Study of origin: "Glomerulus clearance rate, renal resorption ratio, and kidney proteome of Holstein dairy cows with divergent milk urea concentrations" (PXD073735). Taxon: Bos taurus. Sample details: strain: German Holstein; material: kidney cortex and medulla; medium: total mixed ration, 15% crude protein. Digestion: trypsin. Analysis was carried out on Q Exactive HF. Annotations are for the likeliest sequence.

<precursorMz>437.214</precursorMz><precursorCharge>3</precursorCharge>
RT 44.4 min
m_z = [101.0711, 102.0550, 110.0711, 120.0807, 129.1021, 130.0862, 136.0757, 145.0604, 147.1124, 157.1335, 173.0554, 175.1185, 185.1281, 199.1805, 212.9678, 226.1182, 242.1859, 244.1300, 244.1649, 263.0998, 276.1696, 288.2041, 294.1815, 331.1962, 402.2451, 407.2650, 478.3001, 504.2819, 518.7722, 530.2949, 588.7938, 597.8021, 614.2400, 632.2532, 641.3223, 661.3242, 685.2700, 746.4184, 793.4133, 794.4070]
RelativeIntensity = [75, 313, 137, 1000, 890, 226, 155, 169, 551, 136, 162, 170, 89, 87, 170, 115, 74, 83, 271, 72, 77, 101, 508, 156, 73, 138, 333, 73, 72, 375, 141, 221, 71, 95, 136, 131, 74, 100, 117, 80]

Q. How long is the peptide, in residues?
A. A total of 12 residues.

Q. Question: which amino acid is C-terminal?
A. Residue: lysine (K).

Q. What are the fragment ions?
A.
120.0807  Imm-F
129.1021  y1-H2O
147.1124  y1
294.1815  y2
478.3001  y4
102.0550  Imm-E
130.0862  y1-NH3
597.8021  y11++
145.0604  a2
173.0554  b2
588.7938  y11-H2O++
407.2650  y3
157.1335  AL-CO internal
793.4133  y7
632.2532  b6
185.1281  AL internal
244.1300  DK internal
276.1696  y2-H2O
685.2700  b7-H2O
518.7722  y9++
614.2400  b6-H2O

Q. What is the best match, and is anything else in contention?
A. N(+0.98)GTDKDAEALFK 99%

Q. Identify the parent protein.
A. Caspase-3 (CASP7, A0AAA9S706), residues 116 to 127.